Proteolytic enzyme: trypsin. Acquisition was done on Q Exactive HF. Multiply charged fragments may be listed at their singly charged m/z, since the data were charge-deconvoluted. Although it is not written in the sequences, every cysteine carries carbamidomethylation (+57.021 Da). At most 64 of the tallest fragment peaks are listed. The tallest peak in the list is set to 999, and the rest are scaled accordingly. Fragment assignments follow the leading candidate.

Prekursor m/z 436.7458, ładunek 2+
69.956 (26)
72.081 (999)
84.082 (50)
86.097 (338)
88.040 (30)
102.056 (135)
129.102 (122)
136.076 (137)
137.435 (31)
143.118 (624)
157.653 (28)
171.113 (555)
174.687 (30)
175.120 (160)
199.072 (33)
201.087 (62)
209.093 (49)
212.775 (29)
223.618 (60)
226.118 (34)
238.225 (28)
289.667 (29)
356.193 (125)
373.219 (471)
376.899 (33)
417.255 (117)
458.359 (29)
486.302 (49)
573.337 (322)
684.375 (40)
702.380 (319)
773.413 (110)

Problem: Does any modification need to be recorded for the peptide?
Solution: No.

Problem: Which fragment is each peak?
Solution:
- 175.120: y1
- 373.219: y3
- 486.302: y4
- 573.337: y5
- 702.380: y6
- 773.413: y7
- 171.113: b2
- 356.193: y3-NH3
- 684.375: y6-H2O
- 143.118: a2
- 201.087: internal-AE
- 72.081: immonium V
- 86.097: immonium L/I
- 102.056: immonium E

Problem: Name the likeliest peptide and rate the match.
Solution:
1. VAESIPTR (prob. 0.99)

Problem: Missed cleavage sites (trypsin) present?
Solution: None present.

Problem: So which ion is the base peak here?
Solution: The peak at m/z 72.081 is immonium V: the immonium ion of valine.

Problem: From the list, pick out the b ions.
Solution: b2.